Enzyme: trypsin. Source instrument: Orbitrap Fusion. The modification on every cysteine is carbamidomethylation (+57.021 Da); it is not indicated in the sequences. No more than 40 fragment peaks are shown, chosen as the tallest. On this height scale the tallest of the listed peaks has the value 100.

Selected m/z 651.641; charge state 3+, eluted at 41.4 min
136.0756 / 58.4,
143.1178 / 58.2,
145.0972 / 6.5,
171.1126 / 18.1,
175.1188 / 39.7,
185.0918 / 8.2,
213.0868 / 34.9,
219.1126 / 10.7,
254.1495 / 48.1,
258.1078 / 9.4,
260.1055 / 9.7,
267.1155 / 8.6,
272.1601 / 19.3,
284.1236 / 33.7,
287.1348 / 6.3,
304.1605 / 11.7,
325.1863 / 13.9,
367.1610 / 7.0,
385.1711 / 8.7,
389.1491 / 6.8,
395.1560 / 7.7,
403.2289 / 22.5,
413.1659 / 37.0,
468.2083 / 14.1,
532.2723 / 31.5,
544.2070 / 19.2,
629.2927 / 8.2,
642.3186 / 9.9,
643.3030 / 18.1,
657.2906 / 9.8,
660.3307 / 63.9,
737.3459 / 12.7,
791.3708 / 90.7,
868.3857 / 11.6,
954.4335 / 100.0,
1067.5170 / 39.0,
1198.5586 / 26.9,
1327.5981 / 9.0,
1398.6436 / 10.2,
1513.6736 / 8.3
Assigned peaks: 136.0756: immonium Y, 143.1178: a2, 171.1126: b2, 175.1188: y1, 185.0918: PD-CO internal, 213.0868: PD internal, 254.1495: b3-H2O, 258.1078: QE internal, 260.1055: MQ internal, 272.1601: b3, 284.1236: APD internal, 287.1348: y2-NH3, 304.1605: y2, 325.1863: b4-H2O, 385.1711: TAPD internal, 389.1491: MQE internal, 403.2289: y3, 413.1659: PDAE internal, 532.2723: y4, 544.2070: PDAEM internal, 642.3186: y5-H2O, 643.3030: y5-NH3, 657.2906: PDAEML internal, 660.3307: y5, 737.3459: b8-H2O, 791.3708: y6, 868.3857: b9-H2O, 954.4335: y7, 1067.5170: y8, 1198.5586: y9, 1327.5981: y10, 1398.6436: y11, 1513.6736: y12
Call: GLTAPDAEMLYMQEVER
Estimated probability: 99%
Mods: none; Monoisotopic mass: 1951.9019 Da; Matched intensity: 94%; Bond coverage: 14 of 16; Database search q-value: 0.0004; Protein: Tyrosine-protein phosphatase non-receptor type 21 (PTPN21, Q16825); Taxon: Homo sapiens; Neutral mass: 1951.901 Da; Order taken from the database: G1-L2, A4-P5